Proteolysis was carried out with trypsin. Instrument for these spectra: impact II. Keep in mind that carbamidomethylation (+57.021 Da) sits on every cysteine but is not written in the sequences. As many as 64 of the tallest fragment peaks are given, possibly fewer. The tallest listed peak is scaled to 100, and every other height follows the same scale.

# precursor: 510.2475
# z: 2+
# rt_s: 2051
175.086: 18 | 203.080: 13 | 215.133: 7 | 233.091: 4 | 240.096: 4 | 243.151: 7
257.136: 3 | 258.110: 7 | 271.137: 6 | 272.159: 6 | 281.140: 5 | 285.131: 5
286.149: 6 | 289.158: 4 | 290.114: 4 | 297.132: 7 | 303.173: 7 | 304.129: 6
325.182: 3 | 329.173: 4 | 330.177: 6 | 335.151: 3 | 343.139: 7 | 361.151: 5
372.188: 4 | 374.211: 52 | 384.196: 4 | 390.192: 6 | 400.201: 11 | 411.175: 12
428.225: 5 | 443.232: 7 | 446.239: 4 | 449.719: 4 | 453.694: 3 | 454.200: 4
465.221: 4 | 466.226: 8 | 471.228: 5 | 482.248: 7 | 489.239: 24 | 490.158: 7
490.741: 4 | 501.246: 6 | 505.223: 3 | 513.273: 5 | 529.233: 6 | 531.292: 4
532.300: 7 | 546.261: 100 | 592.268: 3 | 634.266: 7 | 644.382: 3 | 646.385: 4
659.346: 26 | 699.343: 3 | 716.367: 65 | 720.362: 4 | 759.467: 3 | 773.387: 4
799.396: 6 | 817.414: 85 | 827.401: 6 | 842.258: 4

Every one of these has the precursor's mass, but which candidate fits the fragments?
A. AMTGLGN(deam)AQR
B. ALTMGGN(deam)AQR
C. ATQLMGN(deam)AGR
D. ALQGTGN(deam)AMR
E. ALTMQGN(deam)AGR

Result: A, AMTGLGN(deam)AQR.

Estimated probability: 99%
Ion assignments:
  546.261 y5
  817.414 y8
  716.367 y7
  374.211 y3
  659.346 y6
  489.239 y4
  400.201 y8-H2O²⁺
  343.139 b4-H2O
  303.173 y2
  304.129 b3
  799.396 y8-H2O
  286.149 y2-NH3
  272.159 int(TGL)
  501.246 p-H2O²⁺
  529.233 y5-NH3
  330.177 y6²⁺
  361.151 b4
  471.228 y4-H2O
  290.114 int(MTG)
  699.343 y7-NH3